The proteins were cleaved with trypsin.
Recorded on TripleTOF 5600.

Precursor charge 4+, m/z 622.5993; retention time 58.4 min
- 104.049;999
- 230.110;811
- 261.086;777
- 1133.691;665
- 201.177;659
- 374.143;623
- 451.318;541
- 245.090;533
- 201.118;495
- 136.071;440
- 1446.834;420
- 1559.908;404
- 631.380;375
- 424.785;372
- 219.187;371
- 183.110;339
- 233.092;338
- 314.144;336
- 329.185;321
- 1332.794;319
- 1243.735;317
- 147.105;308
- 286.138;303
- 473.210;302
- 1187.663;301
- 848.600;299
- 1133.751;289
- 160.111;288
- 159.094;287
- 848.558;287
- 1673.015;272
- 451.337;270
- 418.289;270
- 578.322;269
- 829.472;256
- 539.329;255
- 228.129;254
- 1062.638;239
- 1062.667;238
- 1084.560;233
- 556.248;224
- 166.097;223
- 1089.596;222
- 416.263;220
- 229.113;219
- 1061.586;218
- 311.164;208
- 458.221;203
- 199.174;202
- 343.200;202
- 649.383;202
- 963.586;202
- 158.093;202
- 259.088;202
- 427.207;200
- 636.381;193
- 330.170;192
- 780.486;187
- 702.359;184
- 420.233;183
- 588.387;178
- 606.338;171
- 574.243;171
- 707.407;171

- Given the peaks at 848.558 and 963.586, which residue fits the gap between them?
  A difference of 115.028 is observed; it matches aspartate (D), residue mass 115.027.

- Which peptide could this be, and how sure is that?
  [Acetyl]-AMEVTQILLNAQAVDGALRK[iTRAQ8plex]
How sure: 0.99
Alternative assignments: none

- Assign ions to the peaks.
  y1+ at 451.318 | y5+ at 848.558 | y5++ at 424.785 | y6+ at 963.586 | y7+ at 1062.667 | y8+ at 1133.691 | y9++ at 631.380 | y10+ at 1332.794 | y11+ at 1446.834 | y12+ at 1559.908 | y13+ at 1673.015 | y19++ at 1187.663 | b3+ at 374.143 | b4+ at 473.210 | b5+ at 574.243 | y5-NH3++ at 416.263 | y9-H2O+ at 1243.735 | b5-H2O+ at 556.248 | internal AVD at 286.138 | internal NAQ at 314.144 | internal VTQ at 329.185 | internal TQI at 343.200 | internal EVTQ at 458.221

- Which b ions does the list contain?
  b3, b4 and b5.

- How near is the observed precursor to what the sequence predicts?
  The mass error is -6.1 ppm, as the calculated m/z is 622.6031.